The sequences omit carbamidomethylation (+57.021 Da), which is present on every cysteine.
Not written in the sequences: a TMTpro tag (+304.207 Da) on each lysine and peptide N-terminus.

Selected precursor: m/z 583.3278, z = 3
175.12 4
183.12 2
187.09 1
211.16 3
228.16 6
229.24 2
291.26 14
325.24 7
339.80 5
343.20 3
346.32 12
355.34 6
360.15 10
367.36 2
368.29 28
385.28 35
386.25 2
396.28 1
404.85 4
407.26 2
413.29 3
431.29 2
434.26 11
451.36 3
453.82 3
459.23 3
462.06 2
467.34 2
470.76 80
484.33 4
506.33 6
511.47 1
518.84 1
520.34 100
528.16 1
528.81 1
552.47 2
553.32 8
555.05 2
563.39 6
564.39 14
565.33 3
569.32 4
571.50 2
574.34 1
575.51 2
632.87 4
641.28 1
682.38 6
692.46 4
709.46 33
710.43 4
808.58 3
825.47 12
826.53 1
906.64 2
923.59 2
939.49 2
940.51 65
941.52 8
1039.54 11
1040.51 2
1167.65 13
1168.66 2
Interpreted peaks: 175.12 is y1; 385.28 is y3; 484.33 is y4; 709.46 is y6; 355.34 is y6^2+; 808.58 is y7; 404.85 is y7^2+; 923.59 is y8; 434.26 is b1; 825.47 is b4; 940.51 is b5; 470.76 is b5^2+; 1039.54 is b6; 520.34 is b6^2+; 632.87 is b8^2+; 682.38 is b9^2+; 367.36 is y3-H2O; 368.29 is y3-NH3; 564.39 is y5-NH3; 692.46 is y6-NH3; 346.32 is y6-H2O^2+; 553.32 is a2; 291.26 is y5^2+ or b2^2+; 1167.65 is y10 or b7; 386.25 is y3 iso1; 565.33 is y5-NH3 iso1; 710.43 is y6 iso1; 826.53 is b4 iso1; 941.52 is b5 iso1; 1040.51 is b6 iso1
Possible sequences:
  EFPFDVQPVPLR, probability 0.99
Modifications: only the fixed ones
Formula: C77[13C]7H127N17[15N]2O21
Calculated mass: 1746.9629 Da
Mass error: -0.8 ppm
From protein: Axin interactor, dorsalization-associated protein (AIDA, Q96BJ3)
Location: 107-118
Residues whose order the peaks leave open: F2-F4, Q7-P8, P10-L11

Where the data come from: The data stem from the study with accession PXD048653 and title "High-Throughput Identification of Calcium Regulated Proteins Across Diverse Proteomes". Derived from Homo sapiens. The sample: strain: HEK293T; material: cell lysate, soluble fraction after heating; treatment: thermal gradient 42-62 °C (PISA); fraction: 3. The protease used was trypsin. MS instrument: Orbitrap Eclipse | fragmentation: CID. MS2 resolution: low (0.5 m/z tolerance).